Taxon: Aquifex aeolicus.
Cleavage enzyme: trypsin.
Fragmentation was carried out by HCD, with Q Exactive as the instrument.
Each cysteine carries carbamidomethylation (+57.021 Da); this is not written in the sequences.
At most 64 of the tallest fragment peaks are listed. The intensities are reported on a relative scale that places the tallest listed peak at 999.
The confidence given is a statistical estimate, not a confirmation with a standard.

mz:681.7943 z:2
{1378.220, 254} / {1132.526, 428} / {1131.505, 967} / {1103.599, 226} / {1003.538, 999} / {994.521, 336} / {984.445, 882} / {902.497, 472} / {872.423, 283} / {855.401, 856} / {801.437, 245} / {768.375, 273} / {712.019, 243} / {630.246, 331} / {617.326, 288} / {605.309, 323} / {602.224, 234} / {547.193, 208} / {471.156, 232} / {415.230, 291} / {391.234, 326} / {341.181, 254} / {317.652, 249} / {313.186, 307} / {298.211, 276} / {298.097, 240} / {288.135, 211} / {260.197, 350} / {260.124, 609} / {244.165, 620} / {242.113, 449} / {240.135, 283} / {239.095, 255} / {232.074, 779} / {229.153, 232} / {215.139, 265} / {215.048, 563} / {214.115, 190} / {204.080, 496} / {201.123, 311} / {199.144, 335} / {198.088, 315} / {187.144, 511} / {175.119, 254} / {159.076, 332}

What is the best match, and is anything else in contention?
ACFESYNACLK
Probability: 0.99
Next best: none in contention

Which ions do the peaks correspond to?
a2 = 204.080, b2 = 232.074, y2 = 260.197, y5 = 605.309, y6 = 768.375, y7 = 855.401, y8 = 984.445, y9 = 1131.505

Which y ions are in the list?
y2, y5, y6, y7, y8 and y9.

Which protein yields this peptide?
Uncharacterized protein aq_678 (aq_678, O66906), residues 45 to 55.

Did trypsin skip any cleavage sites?
There are none.